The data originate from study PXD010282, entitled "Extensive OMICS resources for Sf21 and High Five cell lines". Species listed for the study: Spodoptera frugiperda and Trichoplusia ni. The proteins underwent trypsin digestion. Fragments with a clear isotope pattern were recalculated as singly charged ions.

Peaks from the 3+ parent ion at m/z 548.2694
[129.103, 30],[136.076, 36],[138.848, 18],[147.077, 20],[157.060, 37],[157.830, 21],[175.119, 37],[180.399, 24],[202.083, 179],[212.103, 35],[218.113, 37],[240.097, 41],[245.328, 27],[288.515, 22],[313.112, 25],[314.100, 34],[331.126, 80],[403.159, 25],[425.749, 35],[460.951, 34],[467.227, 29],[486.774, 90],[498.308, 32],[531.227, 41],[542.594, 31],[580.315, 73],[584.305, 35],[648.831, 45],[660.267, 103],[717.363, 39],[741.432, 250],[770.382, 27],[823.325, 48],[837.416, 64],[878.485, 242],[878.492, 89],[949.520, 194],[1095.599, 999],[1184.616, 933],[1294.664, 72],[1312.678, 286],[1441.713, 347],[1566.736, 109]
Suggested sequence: SNEQPDRVHIYER
Match probability: 99%
Alternative assignments: none
Formula: C69H107N23O24; Calculated mass: 1641.7859 Da; Precursor error: +0.3 ppm; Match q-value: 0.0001; Precursor neutral mass: 1641.786 Da
Peak labels: imm(Y) at 136.076, y1 at 175.119, b2 at 202.083, b3-H2O at 313.112, b3-NH3 at 314.100, b3 at 331.126, y3 at 467.227, y7^2 at 486.774, p-NH3^3 at 542.594, y4 at 580.315, y9-NH3^2 at 584.305, y5 at 717.363, y9 at 1184.616, y10-H2O at 1294.664, y10 at 1312.678, y11 at 1441.713